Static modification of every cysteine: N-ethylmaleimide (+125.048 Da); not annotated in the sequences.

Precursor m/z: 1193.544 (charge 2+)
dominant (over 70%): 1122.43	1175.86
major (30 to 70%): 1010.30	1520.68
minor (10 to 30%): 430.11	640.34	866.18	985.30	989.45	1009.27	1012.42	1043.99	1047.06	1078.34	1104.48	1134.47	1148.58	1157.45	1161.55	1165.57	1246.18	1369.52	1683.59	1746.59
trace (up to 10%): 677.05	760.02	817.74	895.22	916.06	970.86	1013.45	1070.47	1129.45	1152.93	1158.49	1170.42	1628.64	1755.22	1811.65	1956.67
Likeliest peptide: VAEM[+15.9949]QGAYPDFEYGTAPLPEGK
Probability: 0.90
Monoisotopic mass: 2385.0835 Da
Explained intensity: 30%
Annotated peaks: 430.11 is y4 | 640.34 is y6 | 1161.55 is y11 | 1520.68 is y14 | 1683.59 is y15 | 1811.65 is y17 | 970.86 is y18++ | 1043.99 is y19++ | 866.18 is b8 | 1078.34 is b10 | 1746.59 is b16 | 1956.67 is b18

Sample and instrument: Protein digestion was performed with trypsin. The instrument was Orbitrap Fusion Lumos, and the fragmentation method was CID. The fragment scans are low resolution (about ±0.5 m/z).